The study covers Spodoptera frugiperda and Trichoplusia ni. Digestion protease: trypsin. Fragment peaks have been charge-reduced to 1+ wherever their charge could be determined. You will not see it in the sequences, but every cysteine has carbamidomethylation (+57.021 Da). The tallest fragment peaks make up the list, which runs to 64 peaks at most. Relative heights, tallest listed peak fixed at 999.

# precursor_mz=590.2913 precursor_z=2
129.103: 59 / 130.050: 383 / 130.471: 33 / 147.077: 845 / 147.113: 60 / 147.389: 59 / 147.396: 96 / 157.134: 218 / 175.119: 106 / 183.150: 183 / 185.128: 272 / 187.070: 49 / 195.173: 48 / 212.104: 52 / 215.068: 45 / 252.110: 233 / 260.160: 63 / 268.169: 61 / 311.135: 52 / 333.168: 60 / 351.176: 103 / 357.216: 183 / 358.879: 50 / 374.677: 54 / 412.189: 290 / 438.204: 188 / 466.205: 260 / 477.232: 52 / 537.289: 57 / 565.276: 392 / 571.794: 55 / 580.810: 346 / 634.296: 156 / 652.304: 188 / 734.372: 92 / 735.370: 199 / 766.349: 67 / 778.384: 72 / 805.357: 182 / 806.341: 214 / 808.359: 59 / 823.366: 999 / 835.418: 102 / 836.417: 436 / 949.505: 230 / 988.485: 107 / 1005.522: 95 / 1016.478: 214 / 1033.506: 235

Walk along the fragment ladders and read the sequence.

The precursor ion at m/z 590.2913 carries charge 2+, so its neutral mass is 1178.568 Da.

y ions read from the C-terminal end; the starting point is water plus a proton (19.018):
y1 147.077: +128.059 = Q
y2 260.160: +113.083 = L/I
y3 357.216: +97.056 = P
How far from the last y ion to MH+? 822.36 = an unassigned stretch

Start at 1.007 (a proton) and follow the b series from the N-terminus:
b2 252.110: +251.103 = a gap (could be H + N, in either order)
b3 351.176: +99.066 = V
b4 466.205: +115.029 = D
b5 565.276: +99.071 = V
b6 652.304: +87.028 = S
b7 766.349: +114.045 = N
b8 823.366: +57.017 = G
b10 1033.506: +210.140 = a gap (could be L/I + P, in either order)
The last b ion falls 128.06 short of MH+ minus water, which corresponds to Q

Together the steps give [gap 251.103]VDVSNGPLQ, with each open stretch written as its mass. Each L may be isoleucine.

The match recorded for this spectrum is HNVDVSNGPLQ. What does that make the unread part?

251.103 Da is HN, whose residues add up to 251.102.
Whole peptide: calculated 1178.568 Da, measured 1178.568.

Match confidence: confident, 99%
Ions assigned:
mz,ion
130.05,y1-NH3
147.08,y1
252.11,b2
260.16,y2
333.17,b3-H2O
351.18,b3
357.22,y3
374.68,b7-H2O 2+
412.19,b8 2+
466.21,b4
565.28,b5
634.30,b6-H2O
652.30,b6
766.35,b7
805.36,b8-H2O
806.34,b8-NH3
823.37,b8
1016.48,b10-NH3
1033.51,b10